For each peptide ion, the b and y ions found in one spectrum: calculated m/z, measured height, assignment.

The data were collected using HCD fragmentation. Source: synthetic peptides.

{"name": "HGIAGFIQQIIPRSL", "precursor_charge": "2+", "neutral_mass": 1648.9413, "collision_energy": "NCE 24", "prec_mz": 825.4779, "peaks": [
  {"mz": 110.071, "intensity": 1300, "assignment": "imm. H"},
  {"mz": 132.102, "intensity": 100, "assignment": "y1"},
  {"mz": 195.088, "intensity": 3000, "assignment": "b2"},
  {"mz": 308.172, "intensity": 3300, "assignment": "b3"},
  {"mz": 375.235, "intensity": 400, "assignment": "y3"},
  {"mz": 379.209, "intensity": 2300, "assignment": "b4"},
  {"mz": 436.230, "intensity": 700, "assignment": "b5"},
  {"mz": 472.288, "intensity": 9999, "assignment": "y4"},
  {"mz": 583.299, "intensity": 1400, "assignment": "b6"},
  {"mz": 585.372, "intensity": 2500, "assignment": "y5"},
  {"mz": 696.383, "intensity": 1600, "assignment": "b7"},
  {"mz": 698.456, "intensity": 900, "assignment": "y6"},
  {"mz": 716.415, "intensity": 1000, "assignment": "b13++"},
  {"mz": 756.948, "intensity": 400, "assignment": "y14++"},
  {"mz": 759.931, "intensity": 700, "assignment": "b14++"},
  {"mz": 826.515, "intensity": 1000, "assignment": "y7"},
  {"mz": 952.500, "intensity": 700, "assignment": "b9"},
  {"mz": 954.573, "intensity": 1899, "assignment": "y8"},
  {"mz": 1065.584, "intensity": 1899, "assignment": "b10"},
  {"mz": 1067.657, "intensity": 1400, "assignment": "y9"},
  {"mz": 1178.668, "intensity": 5600, "assignment": "b11"},
  {"mz": 1214.726, "intensity": 700, "assignment": "y10"},
  {"mz": 1271.747, "intensity": 2199, "assignment": "y11"},
  {"mz": 1275.721, "intensity": 200, "assignment": "b12"},
  {"mz": 1342.784, "intensity": 3601, "assignment": "y12"},
  {"mz": 1455.868, "intensity": 1600, "assignment": "y13"},
  {"mz": 1512.890, "intensity": 1500, "assignment": "y14"}
]}

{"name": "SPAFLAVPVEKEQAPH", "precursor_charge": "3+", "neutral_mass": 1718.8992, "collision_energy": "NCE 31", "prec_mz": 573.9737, "peaks": [
  {"mz": 156.077, "intensity": 2600, "assignment": "y1"},
  {"mz": 185.092, "intensity": 2600, "assignment": "b2"},
  {"mz": 253.130, "intensity": 2099, "assignment": "y2"},
  {"mz": 256.129, "intensity": 3501, "assignment": "b3"},
  {"mz": 324.167, "intensity": 500, "assignment": "y3"},
  {"mz": 355.185, "intensity": 300, "assignment": "y6++"},
  {"mz": 403.198, "intensity": 800, "assignment": "b4"},
  {"mz": 419.706, "intensity": 200, "assignment": "y7++"},
  {"mz": 452.225, "intensity": 300, "assignment": "y4"},
  {"mz": 469.241, "intensity": 200, "assignment": "y8++"},
  {"mz": 516.282, "intensity": 700, "assignment": "b5"},
  {"mz": 517.767, "intensity": 9999, "assignment": "y9++"},
  {"mz": 567.301, "intensity": 1800, "assignment": "y10++"},
  {"mz": 581.268, "intensity": 600, "assignment": "y5"},
  {"mz": 587.319, "intensity": 900, "assignment": "b6"},
  {"mz": 602.820, "intensity": 1500, "assignment": "y11++"},
  {"mz": 659.362, "intensity": 2099, "assignment": "y12++"},
  {"mz": 686.387, "intensity": 800, "assignment": "b7"},
  {"mz": 709.363, "intensity": 700, "assignment": "y6"},
  {"mz": 732.896, "intensity": 1400, "assignment": "y13++"},
  {"mz": 768.414, "intensity": 1100, "assignment": "y14++"},
  {"mz": 838.405, "intensity": 900, "assignment": "y7"},
  {"mz": 937.474, "intensity": 400, "assignment": "y8"},
  {"mz": 1034.526, "intensity": 4399, "assignment": "y9"},
  {"mz": 1133.595, "intensity": 300, "assignment": "y10"},
  {"mz": 1204.632, "intensity": 300, "assignment": "y11"}
]}

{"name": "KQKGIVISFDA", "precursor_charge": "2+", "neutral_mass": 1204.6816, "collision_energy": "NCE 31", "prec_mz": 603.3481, "peaks": [
  {"mz": 205.082, "intensity": 9999, "assignment": "y2"},
  {"mz": 257.161, "intensity": 1000, "assignment": "b2"},
  {"mz": 327.719, "intensity": 600, "assignment": "b6++"},
  {"mz": 352.150, "intensity": 3000, "assignment": "y3"},
  {"mz": 384.261, "intensity": 1000, "assignment": "b7++"},
  {"mz": 385.256, "intensity": 1500, "assignment": "b3"},
  {"mz": 427.777, "intensity": 1600, "assignment": "b8++"},
  {"mz": 439.182, "intensity": 1999, "assignment": "y4"},
  {"mz": 442.277, "intensity": 1000, "assignment": "b4"},
  {"mz": 501.311, "intensity": 800, "assignment": "b9++"},
  {"mz": 552.266, "intensity": 1200, "assignment": "y5"},
  {"mz": 555.361, "intensity": 3601, "assignment": "b5"},
  {"mz": 558.824, "intensity": 6298, "assignment": "b10++"},
  {"mz": 651.335, "intensity": 500, "assignment": "y6"},
  {"mz": 654.430, "intensity": 6401, "assignment": "b6"},
  {"mz": 767.514, "intensity": 7900, "assignment": "b7"},
  {"mz": 854.546, "intensity": 4799, "assignment": "b8"},
  {"mz": 949.535, "intensity": 1000, "assignment": "y9"},
  {"mz": 1001.614, "intensity": 2199, "assignment": "b9"},
  {"mz": 1077.594, "intensity": 600, "assignment": "y10"}
]}